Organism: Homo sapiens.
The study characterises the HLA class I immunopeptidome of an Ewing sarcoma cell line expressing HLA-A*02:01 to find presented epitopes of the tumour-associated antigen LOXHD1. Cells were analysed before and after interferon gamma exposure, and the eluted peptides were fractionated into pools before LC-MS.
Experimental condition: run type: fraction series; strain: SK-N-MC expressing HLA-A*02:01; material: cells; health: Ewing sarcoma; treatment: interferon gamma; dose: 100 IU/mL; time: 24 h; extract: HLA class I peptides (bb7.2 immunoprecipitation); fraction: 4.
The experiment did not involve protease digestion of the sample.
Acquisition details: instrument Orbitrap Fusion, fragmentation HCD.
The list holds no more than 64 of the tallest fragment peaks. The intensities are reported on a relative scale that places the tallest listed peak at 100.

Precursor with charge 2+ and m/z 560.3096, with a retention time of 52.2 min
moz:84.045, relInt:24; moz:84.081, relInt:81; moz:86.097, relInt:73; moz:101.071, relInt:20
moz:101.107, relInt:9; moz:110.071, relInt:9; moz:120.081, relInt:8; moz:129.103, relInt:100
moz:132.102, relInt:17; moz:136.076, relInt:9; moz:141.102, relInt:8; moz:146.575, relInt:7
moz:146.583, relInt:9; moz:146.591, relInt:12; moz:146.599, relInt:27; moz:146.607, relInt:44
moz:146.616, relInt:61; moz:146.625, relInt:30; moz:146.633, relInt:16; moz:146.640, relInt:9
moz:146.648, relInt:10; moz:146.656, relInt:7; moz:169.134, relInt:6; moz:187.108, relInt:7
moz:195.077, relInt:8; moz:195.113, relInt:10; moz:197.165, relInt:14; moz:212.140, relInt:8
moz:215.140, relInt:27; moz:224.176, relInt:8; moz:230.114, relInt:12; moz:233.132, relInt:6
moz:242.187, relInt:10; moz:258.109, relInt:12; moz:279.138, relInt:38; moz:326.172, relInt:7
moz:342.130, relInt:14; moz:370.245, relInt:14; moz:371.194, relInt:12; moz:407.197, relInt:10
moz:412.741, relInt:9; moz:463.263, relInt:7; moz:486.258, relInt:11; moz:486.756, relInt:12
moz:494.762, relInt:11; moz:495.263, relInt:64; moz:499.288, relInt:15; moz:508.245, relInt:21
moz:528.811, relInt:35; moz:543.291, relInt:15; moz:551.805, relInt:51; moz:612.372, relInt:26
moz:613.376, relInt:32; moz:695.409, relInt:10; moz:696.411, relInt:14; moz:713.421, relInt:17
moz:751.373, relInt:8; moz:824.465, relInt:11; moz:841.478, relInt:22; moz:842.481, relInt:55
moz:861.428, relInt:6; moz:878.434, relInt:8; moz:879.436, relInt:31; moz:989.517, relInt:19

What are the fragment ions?
- y1 +L, 132.102
- y2 +M[Oxidation], 279.138
- y3 +Q, 407.197
- y4 +T, 508.245
- y7 +QEL, 878.434
- b2 +KI, 242.187
- b3 +Q, 370.245
- b4 +E, 499.288
- b5 +L, 612.372
- b6 +T, 713.421
- b7 +Q, 841.478
- b8^2 +M[Oxidation], 494.762
- y2-CH4SO, 215.140
- b2-H2O, 224.176
- b6-H2O, 695.409
- a1, 101.107
- IQE internal, 371.194
- imm(E-H2O), 84.045
- imm(K-NH3), 84.081
- imm(L/I), 86.097
- imm(Q), 101.071

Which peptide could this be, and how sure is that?
1) KIQELTQM[Oxidation]L, 99%